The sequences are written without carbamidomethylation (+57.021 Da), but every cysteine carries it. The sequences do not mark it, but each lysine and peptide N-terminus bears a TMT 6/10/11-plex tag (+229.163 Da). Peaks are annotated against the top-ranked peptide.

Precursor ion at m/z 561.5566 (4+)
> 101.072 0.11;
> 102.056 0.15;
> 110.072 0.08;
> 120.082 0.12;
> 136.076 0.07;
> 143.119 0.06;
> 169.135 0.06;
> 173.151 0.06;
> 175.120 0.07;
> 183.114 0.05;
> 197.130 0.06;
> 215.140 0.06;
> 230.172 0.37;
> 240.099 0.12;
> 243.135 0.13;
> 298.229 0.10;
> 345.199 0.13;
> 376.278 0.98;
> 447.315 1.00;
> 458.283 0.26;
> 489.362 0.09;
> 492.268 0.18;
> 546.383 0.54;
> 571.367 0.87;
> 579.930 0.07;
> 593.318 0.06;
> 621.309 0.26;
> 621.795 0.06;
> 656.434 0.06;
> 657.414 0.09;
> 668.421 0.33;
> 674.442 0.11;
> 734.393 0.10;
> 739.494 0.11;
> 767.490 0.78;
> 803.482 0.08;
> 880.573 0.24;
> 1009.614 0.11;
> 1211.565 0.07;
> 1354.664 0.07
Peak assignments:
  376.278 y1
  546.383 y3
  230.172 intact tag
  621.309 b3
  492.268 b2
  102.056 imm. E
  120.082 imm. F
  734.393 b4
  489.362 y2
  1354.664 b10
  593.318 a3
Peptide candidates:
1. FDELSPSVDLLETGIK, carrying a sodium ion in place of a proton (+21.982 Da) at an undetermined site - about even

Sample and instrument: Sample from Cupriavidus necator H16. Peptides were produced with trypsin as the protease. Measured on Q Exactive. Fragments with a clear isotope pattern were recalculated as singly charged ions.